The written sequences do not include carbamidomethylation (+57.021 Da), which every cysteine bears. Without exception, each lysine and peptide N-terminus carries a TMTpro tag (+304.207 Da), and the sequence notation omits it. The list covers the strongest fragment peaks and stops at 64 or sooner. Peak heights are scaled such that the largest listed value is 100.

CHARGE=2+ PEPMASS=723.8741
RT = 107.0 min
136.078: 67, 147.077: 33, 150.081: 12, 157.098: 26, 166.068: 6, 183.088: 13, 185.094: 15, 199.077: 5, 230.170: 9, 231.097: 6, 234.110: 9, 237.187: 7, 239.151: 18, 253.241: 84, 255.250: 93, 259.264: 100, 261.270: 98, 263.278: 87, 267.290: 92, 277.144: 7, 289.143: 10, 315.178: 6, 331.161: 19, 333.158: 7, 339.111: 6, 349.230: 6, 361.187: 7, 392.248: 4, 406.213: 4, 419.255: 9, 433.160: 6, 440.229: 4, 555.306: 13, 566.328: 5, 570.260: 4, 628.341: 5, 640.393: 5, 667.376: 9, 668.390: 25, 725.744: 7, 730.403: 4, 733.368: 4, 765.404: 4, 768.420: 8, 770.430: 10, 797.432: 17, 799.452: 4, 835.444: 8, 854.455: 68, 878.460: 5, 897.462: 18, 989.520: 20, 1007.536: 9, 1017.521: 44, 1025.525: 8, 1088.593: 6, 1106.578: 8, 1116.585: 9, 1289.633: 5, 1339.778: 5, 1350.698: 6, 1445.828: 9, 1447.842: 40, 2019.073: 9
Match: SYIEGYVPSQ - 99%
Chemical formula: C60[13C]7H100N12[15N]2O21
Precursor error: -1.8 ppm
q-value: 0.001
Protein match: Elongation factor 1-beta (Eef1b2, A0A3L7IBK4)
Precursor neutral mass: 1445.734 Da
Specificity: one end was not made by the enzyme
Stretches of unproven order: none
Explained peaks:
136.078: 67 imm(Y), 147.077: 33 y1, 150.081: 12 unknown, 157.098: 26 unknown, 166.068: 6 unknown, 183.088: 13 unknown, 185.094: 15 unknown, 199.077: 5 unknown, 230.170: 9 unknown, 231.097: 6 unknown, 234.110: 9 y2, 237.187: 7 unknown, 239.151: 18 unknown, 253.241: 84 unknown, 255.250: 93 unknown, 259.264: 100 unknown, 261.270: 98 unknown, 263.278: 87 unknown, 267.290: 92 unknown, 277.144: 7 unknown, 289.143: 10 unknown, 315.178: 6 unknown, 331.161: 19 y3, 333.158: 7 unknown, 339.111: 6 unknown, 349.230: 6 unknown, 361.187: 7 unknown, 392.248: 4 b1, 406.213: 4 unknown, 419.255: 9 unknown, 433.160: 6 unknown, 440.229: 4 unknown, 555.306: 13 b2, 566.328: 5 unknown, 570.260: 4 unknown, 628.341: 5 unknown, 640.393: 5 a3, 667.376: 9 unknown, 668.390: 25 b3, 725.744: 7 unknown, 730.403: 4 unknown, 733.368: 4 unknown, 765.404: 4 unknown, 768.420: 8 unknown, 770.430: 10 unknown, 797.432: 17 b4, 799.452: 4 unknown, 835.444: 8 unknown, 854.455: 68 b5, 878.460: 5 unknown, 897.462: 18 unknown, 989.520: 20 a6, 1007.536: 9 unknown, 1017.521: 44 b6, 1025.525: 8 unknown, 1088.593: 6 a7, 1106.578: 8 unknown, 1116.585: 9 b7, 1289.633: 5 unknown, 1339.778: 5 unknown, 1350.698: 6 unknown, 1445.828: 9 unknown, 1447.842: 40 unknown, 2019.073: 9 unknown

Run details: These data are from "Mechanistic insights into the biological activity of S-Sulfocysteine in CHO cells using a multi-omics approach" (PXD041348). The biological source of the sample is Cricetulus griseus. Sample conditions: run type: fraction series; strain: CHO-K1 GS; material: cells; extract: tryptic peptides, high pH reversed-phase fraction; fraction: fraction 2. Protease: trypsin. The experiment used timsTOF Pro as its mass spectrometer.